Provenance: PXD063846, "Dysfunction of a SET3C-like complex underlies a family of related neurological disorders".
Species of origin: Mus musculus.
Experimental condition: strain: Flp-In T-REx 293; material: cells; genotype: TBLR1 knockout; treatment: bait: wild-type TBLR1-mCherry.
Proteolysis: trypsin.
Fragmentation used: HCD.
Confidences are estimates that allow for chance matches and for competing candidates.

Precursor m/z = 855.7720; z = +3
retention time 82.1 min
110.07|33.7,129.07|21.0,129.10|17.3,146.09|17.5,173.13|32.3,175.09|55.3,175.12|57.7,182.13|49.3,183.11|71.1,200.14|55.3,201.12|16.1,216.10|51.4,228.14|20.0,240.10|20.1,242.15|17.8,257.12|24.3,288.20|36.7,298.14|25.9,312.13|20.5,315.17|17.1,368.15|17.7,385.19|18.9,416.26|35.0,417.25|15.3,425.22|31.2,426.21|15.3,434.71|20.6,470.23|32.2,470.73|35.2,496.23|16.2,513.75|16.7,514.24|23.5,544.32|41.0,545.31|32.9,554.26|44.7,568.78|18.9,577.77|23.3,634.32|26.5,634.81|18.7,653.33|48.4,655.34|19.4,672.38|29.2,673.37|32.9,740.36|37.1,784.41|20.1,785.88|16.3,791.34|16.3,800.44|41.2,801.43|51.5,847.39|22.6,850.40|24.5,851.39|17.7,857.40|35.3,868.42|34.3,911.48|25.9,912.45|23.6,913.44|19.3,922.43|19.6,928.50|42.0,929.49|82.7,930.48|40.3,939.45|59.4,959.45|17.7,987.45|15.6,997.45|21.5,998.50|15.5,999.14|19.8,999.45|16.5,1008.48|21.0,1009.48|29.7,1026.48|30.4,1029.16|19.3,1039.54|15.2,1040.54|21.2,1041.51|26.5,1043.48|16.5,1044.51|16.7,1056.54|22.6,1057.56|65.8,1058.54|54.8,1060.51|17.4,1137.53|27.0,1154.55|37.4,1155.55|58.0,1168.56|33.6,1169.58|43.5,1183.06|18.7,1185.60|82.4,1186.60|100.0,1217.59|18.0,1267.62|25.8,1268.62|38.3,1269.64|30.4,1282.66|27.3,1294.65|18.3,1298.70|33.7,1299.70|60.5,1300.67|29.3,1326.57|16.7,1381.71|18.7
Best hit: SSHLEVSQASQLLQQ[+0.9840]QQQQQLR (less likely, 30%) / SSHLEVSQASQLLQQQQ[+0.9840]QQQLR (less likely, 25%) / SSHLEVSQASQLLQ[+0.9840]QQQQQQLR (less likely, 15%) / SSHLEVSQASQLLQQQ[+0.9840]QQQQLR (less likely, 15%)
Source protein: Nuclear receptor corepressor 1 (Ncor1, Q60974)
Taxon: Mus musculus
Precursor neutral mass: 2564.294 Da
Matched peaks, taking the likeliest candidate: 110.07 = imm H; 175.12 = y1; 288.20 = y2; 312.13 = b3; 315.17 = int(VSQ); 416.26 = y3; 425.22 = b4; 434.71 = b8 2+; 470.23 = b9 2+; 470.73 = b9 2+ 13C; 513.75 = b10 2+; 544.32 = y4; 554.26 = b5; 568.78 = b11-H2O 2+; 577.77 = b11 2+; 634.32 = b12 2+; 653.33 = b6; 655.34 = y5-NH3; 672.38 = y5; 740.36 = b7; 800.44 = y6; 850.40 = b8-H2O; 851.39 = b8-NH3; 868.42 = b8; 911.48 = y7-NH3; 922.43 = b9-NH3; 928.50 = y7; 939.45 = b9; 1008.48 = b10-H2O; 1026.48 = b10; 1057.56 = y8; 1137.53 = b11-NH3; 1154.55 = b11; 1168.56 = y9-NH3; 1169.58 = y9-NH3 13C; 1185.60 = y9; 1186.60 = y9 13C; 1267.62 = b12; 1268.62 = b12 13C; 1298.70 = y10